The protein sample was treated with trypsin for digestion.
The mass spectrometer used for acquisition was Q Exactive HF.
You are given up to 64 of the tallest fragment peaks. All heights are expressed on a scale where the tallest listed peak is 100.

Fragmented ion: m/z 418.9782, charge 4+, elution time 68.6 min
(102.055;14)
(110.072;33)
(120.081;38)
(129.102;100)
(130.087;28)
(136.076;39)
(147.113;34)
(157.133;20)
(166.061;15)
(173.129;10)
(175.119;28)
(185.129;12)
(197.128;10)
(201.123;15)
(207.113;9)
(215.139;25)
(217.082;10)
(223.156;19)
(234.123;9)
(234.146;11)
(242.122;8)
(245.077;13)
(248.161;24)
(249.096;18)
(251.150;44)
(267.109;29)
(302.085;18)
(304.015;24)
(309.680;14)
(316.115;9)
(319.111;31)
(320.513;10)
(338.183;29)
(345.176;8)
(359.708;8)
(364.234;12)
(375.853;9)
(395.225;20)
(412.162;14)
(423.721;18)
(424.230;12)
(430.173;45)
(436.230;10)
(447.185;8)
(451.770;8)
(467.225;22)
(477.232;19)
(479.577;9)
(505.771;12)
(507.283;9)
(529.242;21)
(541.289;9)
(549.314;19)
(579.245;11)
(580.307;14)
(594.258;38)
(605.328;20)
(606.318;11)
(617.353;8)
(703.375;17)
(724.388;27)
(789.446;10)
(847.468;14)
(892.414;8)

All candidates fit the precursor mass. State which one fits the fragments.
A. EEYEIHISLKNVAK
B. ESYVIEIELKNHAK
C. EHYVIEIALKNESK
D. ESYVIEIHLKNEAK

C, which is EHYVIEIALKNESK. Totals of matched b and y ions: 1 for A, 2 for B, 11 for C and 2 for D.

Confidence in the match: 99%
Interpreted peaks:
102.055  a1
110.072  immonium H
129.102  y1-H2O
130.087  y1-NH3
136.076  immonium Y
147.113  y1
234.146  y2
249.096  b2-H2O
267.109  b2
345.176  y3-H2O
359.708  y6++
395.225  y7++
412.162  b3-H2O
430.173  b3
451.770  y8++
477.232  y4
507.283  y9-H2O++
529.242  b4
605.328  y5
789.446  y7